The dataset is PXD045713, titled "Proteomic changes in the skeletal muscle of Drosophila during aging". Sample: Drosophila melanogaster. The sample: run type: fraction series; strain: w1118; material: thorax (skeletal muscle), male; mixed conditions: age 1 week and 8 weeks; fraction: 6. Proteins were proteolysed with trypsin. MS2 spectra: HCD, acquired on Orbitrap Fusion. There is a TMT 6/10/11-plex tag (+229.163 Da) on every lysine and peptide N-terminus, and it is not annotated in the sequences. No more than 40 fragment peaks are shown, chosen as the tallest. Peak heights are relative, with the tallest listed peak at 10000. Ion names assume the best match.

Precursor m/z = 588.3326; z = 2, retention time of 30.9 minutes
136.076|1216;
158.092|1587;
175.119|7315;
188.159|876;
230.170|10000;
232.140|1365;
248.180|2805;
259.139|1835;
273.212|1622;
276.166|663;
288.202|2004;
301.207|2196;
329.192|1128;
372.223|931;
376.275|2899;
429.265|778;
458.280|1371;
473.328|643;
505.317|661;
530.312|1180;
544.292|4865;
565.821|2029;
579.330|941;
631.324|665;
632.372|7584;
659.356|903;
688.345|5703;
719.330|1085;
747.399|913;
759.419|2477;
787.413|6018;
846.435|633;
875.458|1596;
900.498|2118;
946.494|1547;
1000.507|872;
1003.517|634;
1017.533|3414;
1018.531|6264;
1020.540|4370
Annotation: y1 175.119, y2 276.166, y6 632.372, y7 747.399, y8 875.458, b1 301.207, b2 429.265, b3 544.292, b4 631.324, b5 688.345, b6 787.413, b7 900.498, y1-NH3 158.092, y2-NH3 259.139, y3-NH3 372.223, a1 273.212, a6 759.419, parent-H2O^2 579.330, tag ion 230.170
Leading candidate: AQDSGVLTR
How sure: confident
Alternatives: -
Modified residues: only the fixed ones
Formula: C46[13C]4H87N14[15N]O17
Intensity explained: 61%
Organism: Drosophila melanogaster
Measured neutral mass: 1174.651 Da